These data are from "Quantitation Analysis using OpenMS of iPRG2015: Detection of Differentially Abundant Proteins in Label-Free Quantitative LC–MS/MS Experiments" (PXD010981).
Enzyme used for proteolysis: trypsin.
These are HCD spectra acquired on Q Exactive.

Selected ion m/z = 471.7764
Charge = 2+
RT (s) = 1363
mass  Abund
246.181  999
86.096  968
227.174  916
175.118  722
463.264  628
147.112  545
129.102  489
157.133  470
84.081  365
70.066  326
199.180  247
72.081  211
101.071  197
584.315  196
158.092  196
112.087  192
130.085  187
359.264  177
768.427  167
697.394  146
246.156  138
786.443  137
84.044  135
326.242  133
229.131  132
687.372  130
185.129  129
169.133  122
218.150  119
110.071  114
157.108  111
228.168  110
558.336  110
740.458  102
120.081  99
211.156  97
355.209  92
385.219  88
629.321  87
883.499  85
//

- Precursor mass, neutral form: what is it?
  That works out to 941.538 Da: (m/z − 1.00728) × 2.

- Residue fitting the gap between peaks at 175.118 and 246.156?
  The residue matching the gap of 71.038 is alanine (A), residue mass 71.037.

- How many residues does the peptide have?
  Number of residues: 8.

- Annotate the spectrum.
  175.12 [y1], 246.16 [y2], 558.34 [y5], 687.37 [y6], 786.44 [y7], 385.22 [b3], 584.32 [b5], 697.39 [b6], 768.43 [b7], 157.11 [y1-H2O], 158.09 [y1-NH3], 229.13 [y2-NH3], 463.26 [parent-NH3++], 72.08 [imm. V], 84.04 [imm. E-H2O], 86.10 [imm. L/I], 101.07 [imm. Q], 112.09 [imm. R-NH3]

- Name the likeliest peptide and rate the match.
  RVEAQLAR
ID confidence: high, 99%

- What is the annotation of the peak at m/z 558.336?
  m/z 558.336 is assigned as y5, that is, the last 5 residues (AQLAR), charge 1+.

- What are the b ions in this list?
  b3, b5, b6 and b7.

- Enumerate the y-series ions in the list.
  y1, y2, y5, y6 and y7.